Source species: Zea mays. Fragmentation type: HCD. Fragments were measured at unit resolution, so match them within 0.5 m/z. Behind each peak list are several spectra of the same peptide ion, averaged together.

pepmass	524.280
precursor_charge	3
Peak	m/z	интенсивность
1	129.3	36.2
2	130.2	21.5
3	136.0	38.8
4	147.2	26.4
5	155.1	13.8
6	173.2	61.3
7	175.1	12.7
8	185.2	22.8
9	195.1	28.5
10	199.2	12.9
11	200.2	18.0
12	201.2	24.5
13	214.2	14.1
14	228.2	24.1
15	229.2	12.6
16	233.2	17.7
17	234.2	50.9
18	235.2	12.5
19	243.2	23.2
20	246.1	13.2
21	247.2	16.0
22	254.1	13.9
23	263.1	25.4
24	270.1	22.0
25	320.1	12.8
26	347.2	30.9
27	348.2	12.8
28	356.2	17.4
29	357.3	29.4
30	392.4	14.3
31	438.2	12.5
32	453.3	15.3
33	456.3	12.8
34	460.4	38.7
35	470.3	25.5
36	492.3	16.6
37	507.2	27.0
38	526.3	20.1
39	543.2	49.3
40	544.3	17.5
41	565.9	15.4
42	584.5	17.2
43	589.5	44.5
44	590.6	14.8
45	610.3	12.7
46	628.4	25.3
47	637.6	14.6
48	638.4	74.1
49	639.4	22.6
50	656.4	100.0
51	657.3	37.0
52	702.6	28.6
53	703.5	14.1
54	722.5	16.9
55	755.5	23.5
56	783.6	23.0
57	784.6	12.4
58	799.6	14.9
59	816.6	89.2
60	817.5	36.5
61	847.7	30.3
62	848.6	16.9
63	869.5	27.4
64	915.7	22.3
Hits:
1. HGC(+57.02)TSLVNLELLSK | 0.99
Modified residues: carbamidomethylation on C3; Elemental formula: C67H115N19O22S; Theoretical neutral mass: 1569.8185 Da; Bond coverage: 11 of 13; Order not fixed by the main ion series: H1-G2, C3-T4
What each peak is:
m/z 129.3: y1-18
m/z 147.2: y1
m/z 195.1: b2
m/z 234.2: y2
m/z 347.2: y3
m/z 456.3: b4
m/z 460.4: y4
m/z 543.2: b5
m/z 544.3: b5 M+1
m/z 589.5: y5
m/z 590.6: y5 M+1
m/z 628.4: a6
m/z 638.4: b6-18
m/z 639.4: b6-18 M+1
m/z 656.4: b6
m/z 657.3: b6 M+1
m/z 702.6: y6
m/z 703.5: y6 M+1
m/z 755.5: b7
m/z 816.6: y7
m/z 817.5: y7 M+1
m/z 869.5: b8
m/z 915.7: y8